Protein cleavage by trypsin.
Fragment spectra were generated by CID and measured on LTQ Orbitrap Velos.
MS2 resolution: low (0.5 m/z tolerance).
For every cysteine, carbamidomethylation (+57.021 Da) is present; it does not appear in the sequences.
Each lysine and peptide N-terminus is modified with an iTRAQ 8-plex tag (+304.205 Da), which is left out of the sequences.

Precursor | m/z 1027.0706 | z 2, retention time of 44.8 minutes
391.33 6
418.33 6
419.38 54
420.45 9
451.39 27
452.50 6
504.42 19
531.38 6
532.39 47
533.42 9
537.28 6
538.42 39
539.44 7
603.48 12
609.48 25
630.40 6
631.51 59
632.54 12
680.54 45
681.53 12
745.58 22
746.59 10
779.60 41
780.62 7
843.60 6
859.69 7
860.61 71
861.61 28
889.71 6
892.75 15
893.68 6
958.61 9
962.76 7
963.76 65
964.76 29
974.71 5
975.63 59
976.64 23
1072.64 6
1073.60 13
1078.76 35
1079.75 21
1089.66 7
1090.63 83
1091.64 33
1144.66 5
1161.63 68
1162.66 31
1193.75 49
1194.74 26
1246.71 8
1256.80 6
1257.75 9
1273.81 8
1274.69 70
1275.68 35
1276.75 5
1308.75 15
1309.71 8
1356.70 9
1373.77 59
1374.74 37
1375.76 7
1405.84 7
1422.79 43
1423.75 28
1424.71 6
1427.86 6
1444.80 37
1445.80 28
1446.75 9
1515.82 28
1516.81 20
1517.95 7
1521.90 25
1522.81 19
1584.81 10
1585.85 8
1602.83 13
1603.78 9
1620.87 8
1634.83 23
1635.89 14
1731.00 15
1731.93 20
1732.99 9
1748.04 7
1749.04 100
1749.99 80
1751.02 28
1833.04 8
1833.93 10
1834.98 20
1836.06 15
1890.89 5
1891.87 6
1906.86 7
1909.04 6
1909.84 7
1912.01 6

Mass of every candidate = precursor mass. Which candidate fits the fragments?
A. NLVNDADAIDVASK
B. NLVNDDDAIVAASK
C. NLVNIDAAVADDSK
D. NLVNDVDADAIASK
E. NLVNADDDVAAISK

NLVNDDDAIVAASK, option B.

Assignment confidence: very high, 99%
Annotation: 391.33: a1, 419.38: b1, 420.45: b1 iso1, 451.39: y1, 452.50: y1 iso1, 504.42: a2, 532.39: b2, 533.42: b2 iso1, 538.42: y2, 539.44: y2 iso1, 603.48: a3, 609.48: y3, 631.51: b3, 632.54: b3 iso1, 680.54: y4, 681.53: y4 iso1, 745.58: b4, 746.59: b4 iso1, 779.60: y5, 780.62: y5 iso1, 843.60: b5-17, 860.61: b5, 861.61: b5 iso1, 892.75: y6, 893.68: y6 iso1, 958.61: b6-17, 963.76: y7, 964.76: y7 iso1, 975.63: b6, 976.64: b6 iso1, 1072.64: b7-18, 1073.60: b7-17, 1078.76: y8, 1079.75: y8 iso1, 1090.63: b7, 1091.64: b7 iso1, 1144.66: b8-17, 1161.63: b8, 1162.66: b8 iso1, 1193.75: y9, 1194.74: y9 iso1, 1246.71: a9, 1256.80: b9-18, 1257.75: b9-17, 1274.69: b9, 1275.68: b9 iso1, 1308.75: y10, 1309.71: y10 iso1, 1356.70: b10-17, 1373.77: b10, 1374.74: b10 iso1, 1405.84: y11-17, 1422.79: y11, 1423.75: y11 iso1, 1427.86: b11-17, 1444.80: b11, 1445.80: b11 iso1, 1515.82: b12, 1516.81: b12 iso1, 1521.90: y12, 1522.81: y12 iso1, 1584.81: b13-18, 1602.83: b13, 1603.78: b13 iso1